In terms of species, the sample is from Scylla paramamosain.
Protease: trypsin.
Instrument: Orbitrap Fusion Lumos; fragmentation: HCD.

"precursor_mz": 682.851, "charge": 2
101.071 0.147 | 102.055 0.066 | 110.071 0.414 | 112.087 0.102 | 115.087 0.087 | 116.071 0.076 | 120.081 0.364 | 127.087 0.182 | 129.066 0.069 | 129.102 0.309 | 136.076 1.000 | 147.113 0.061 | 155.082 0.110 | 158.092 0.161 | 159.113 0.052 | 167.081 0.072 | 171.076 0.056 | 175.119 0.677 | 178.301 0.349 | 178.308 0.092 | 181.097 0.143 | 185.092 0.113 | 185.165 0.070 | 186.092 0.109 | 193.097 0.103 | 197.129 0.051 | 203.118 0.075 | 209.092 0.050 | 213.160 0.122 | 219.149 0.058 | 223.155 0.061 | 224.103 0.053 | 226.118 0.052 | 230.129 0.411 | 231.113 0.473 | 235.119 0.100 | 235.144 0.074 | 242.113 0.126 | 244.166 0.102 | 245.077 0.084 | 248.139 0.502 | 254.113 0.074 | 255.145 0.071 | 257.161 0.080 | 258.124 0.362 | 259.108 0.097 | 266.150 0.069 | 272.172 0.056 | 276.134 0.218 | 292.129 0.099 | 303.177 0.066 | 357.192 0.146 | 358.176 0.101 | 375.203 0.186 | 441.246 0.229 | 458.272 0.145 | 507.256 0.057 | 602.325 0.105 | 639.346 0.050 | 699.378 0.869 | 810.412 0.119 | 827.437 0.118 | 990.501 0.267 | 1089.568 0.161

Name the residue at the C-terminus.
Arginine, R.

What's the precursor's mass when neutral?
Subtract 1.00728 from the m/z and multiply the result by 2: 1363.687 Da.

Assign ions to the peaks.
| m/z | ion |
|---|---|
| 175.119 | y1 |
| 458.272 | y4 |
| 602.325 | y6 |
| 699.378 | y7 |
| 827.437 | y8 |
| 990.501 | y9 |
| 1089.568 | y10 |
| 276.134 | b2 |
| 375.203 | b3 |
| 158.092 | y1-NH3 |
| 257.161 | y2-NH3 |
| 441.246 | y4-NH3 |
| 810.412 | y8-NH3 |
| 258.124 | b2-H2O |
| 259.108 | b2-NH3 |
| 357.192 | b3-H2O |
| 358.176 | b3-NH3 |
| 101.071 | a1 |
| 248.139 | a2 |
| 127.087 | internal PG-CO |
| 155.082 | internal PG |
| 167.081 | internal SP-H2O |
| 185.092 | internal SP |
| 224.103 | internal PGS-H2O |
| 226.118 | internal QP |
| 242.113 | internal PGS |
| 292.129 | internal YQ |
| 112.087 | R-NH3 immonium |
| 120.081 | F immonium |
| 136.076 | Y immonium |

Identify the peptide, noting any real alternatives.
QFVYQPGSPSVR (0.99)

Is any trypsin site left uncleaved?
None were missed.

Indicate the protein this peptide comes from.
Uncharacterized protein (O3P69_002948, A0AAW0UID7), residues 27 to 38.

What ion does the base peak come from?
Peak at m/z 136.076, assigned Y immonium: the immonium ion of tyrosine.